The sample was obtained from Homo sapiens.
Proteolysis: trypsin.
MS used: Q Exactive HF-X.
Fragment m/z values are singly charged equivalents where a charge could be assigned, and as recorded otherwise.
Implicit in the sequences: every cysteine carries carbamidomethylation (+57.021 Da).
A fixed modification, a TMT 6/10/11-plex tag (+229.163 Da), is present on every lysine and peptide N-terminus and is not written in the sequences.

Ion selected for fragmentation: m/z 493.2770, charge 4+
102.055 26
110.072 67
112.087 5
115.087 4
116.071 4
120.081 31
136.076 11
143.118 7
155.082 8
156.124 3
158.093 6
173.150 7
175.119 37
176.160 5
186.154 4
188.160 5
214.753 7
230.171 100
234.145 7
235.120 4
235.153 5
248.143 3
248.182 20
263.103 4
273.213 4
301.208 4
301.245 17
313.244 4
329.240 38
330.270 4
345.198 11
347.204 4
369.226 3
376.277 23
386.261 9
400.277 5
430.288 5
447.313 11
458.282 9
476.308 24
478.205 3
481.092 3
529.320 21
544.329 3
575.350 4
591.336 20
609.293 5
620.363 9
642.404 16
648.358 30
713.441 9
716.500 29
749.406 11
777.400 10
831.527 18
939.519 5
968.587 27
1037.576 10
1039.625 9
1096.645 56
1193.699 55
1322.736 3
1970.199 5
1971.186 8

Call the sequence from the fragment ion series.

Precursor (4+) at m/z 493.2770: neutral mass 1969.079 Da.

y ions, from the C-terminus, starting at water plus a proton (19.018):
y1 175.119: +156.101 = R
y 716.500: +541.381 = a gap, left open
y 831.527: +115.027 = D
y 968.587: +137.060 = H
y 1039.625: +71.038 = A
y 1096.645: +57.020 = G
y 1193.699: +97.054 = P
y 1322.736: +129.037 = E
Going from the last y ion to the whole peptide (MH+): 647.35 = a gap, left open

b series from the N-terminal end, starting value H+ (1.007):
b1 329.240: +328.233 = V with the terminal +229.16
b2 476.308: +147.068 = F
b3 591.336: +115.028 = a gap consistent with D
b4 648.358: +57.022 = G
b5 777.400: +129.042 = E

These steps get as far as VF(115.028 Da)GEPGAHD(541.381 Da)R, leaving the gaps open.

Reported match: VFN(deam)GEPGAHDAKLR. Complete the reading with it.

- N(deam): calculated 115.027, observed 115.028
- AK(tmt)L: calculated 541.379, observed 541.381
Its calculated mass is 1969.079 Da, and the precursor gives 1969.079.

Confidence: firm
Peak identities: y1 (175.119) | y4 (716.500) | y5 (831.527) | y6 (968.587) | y7 (1039.625) | y8 (1096.645) | y9 (1193.699) | y10 (1322.736) | b1 (329.240) | b2 (476.308) | b3 (591.336) | b4 (648.358) | b5 (777.400) | y1-NH3 (158.093) | a1 (301.245) | a4 (620.363) | a5 (749.406) | int PG (155.082) | int FN(deam) (263.103) | int PGAHD (478.205) | int DAK (544.329) | immonium E (102.055) | immonium H (110.072) | immonium R-NH3 (112.087) | immonium F (120.081) | cleaved tag (230.171)